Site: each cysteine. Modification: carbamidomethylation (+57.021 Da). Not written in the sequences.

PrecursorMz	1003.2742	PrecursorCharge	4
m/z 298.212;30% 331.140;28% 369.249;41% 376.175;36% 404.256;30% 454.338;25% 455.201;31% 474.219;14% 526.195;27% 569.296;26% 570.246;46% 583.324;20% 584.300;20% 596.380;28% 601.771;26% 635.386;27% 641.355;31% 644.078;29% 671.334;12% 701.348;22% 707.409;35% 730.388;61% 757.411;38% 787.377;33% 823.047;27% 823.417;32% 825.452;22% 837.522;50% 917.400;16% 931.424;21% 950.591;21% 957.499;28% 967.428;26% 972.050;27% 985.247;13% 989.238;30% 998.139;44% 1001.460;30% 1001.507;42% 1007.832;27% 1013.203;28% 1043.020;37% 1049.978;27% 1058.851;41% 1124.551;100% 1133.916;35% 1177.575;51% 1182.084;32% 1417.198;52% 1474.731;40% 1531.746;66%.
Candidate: ALLALNGALLNIEDIDLYMLMDLAHQELSLANHFSK
Estimated confidence: 60%
Observed mass: 4009.068 Da
Fragment assignments: b(3) (298.212) | b(4) (369.249) | internal-MLM (376.175) | b(6) (596.380) | b(7)-H2O (635.386) | b(8)-NH3 (707.409) | b(9) (837.522) | b(10) (950.591) | y(18) 2+ (1043.020) | y(19) 2+ (1124.551) | y(24) 2+ (1417.198)

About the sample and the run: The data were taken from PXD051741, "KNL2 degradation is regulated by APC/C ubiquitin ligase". Sample species: Arabidopsis thaliana. Recorded for this sample: extract: IgG bead affinity purification, in-gel tryptic digest. Protease used: trypsin. Run on maXis.